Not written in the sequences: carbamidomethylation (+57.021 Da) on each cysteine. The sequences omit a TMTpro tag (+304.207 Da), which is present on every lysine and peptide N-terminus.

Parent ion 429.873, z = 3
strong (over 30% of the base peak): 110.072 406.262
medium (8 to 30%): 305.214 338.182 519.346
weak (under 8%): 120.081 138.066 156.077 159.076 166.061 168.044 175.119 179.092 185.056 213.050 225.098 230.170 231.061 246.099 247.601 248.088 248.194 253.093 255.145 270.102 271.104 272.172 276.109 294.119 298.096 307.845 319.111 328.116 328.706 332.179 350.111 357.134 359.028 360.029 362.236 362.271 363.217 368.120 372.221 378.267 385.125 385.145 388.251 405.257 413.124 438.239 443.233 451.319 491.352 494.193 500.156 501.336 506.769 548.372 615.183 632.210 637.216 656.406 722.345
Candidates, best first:
1. TIHSCHDN (0.98)
Share of listed intensity explained: 73%
Backbone bonds with an ion: 6 of 7
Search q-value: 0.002
Neutral mass: 1286.597 Da
Cleavage: one end was not made by the enzyme
Order not fixed by the main ion series: D7-N8
Ion assignments:
imm. H 110.07
int. HS 225.10
y2-NH3 231.06
y2 248.09
int. HD 253.09
int. CH-CO 270.10
int. CH 298.10
intact tag 305.21
b3 2+ 328.71
int. IHS 338.18
b4-H2O 2+ 363.22
y3-NH3 368.12
b4 2+ 372.22
a1 378.27
y3 385.15
b1 406.26
int. CHD 413.12
b5-H2O 2+ 443.23
a2 491.35
int. SCHD 500.16
b2-H2O 501.34
b2 519.35
y5-NH3 615.18
y5 632.21
b3 656.41

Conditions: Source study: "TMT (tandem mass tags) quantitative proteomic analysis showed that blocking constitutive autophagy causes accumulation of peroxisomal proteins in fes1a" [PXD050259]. The sample material stems from Arabidopsis thaliana. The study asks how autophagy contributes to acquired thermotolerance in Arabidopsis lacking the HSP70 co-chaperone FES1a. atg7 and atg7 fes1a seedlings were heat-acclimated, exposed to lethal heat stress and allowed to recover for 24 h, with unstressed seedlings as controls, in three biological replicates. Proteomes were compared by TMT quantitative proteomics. The sample: material: seedlings; medium: MS solid medium. Proteins were proteolysed with trypsin. Acquisition details: instrument Q Exactive HF, fragmentation HCD.